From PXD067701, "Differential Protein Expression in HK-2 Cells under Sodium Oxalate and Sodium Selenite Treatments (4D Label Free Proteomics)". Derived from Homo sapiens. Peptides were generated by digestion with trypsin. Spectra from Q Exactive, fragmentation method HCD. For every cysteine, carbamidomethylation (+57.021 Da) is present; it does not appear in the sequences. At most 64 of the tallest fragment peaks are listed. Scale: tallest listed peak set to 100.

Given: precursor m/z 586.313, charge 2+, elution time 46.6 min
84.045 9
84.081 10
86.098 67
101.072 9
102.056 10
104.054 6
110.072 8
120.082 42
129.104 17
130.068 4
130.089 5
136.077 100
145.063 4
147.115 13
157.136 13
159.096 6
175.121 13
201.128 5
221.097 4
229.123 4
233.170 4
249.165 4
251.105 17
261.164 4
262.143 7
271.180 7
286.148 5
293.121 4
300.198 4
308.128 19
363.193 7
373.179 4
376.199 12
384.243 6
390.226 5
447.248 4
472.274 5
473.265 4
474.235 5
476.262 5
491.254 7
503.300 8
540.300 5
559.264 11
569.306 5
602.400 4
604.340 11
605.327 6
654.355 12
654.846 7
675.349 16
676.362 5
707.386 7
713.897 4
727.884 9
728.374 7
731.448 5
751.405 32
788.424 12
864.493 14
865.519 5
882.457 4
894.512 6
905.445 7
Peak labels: 136.077 immonium Y; 86.098 immonium L/I; 120.082 immonium F; 751.405 y6; 308.128 b3; 129.104 y1-H2O; 864.493 y7; 147.115 y1; 604.340 y5; 84.081 immonium K-NH3; 84.045 immonium Q-NH3; 101.072 immonium Q; 262.143 y2; 491.254 y4; 363.193 y3; 130.089 y1-NH3; 474.235 y4-NH3; 145.063 b2; 233.170 int LF-CO; 261.164 int LF; 221.097 int GY
Peptide call: SGYLFIQTDK (99%)
Modifications: none | Molecular formula: C54H82N12O17 | Theoretical neutral mass: 1170.5921 Da | Cleavages seen: 8 of 9 | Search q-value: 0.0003 | Observed mass: 1170.611 Da | Peptide ends: one end was not made by the enzyme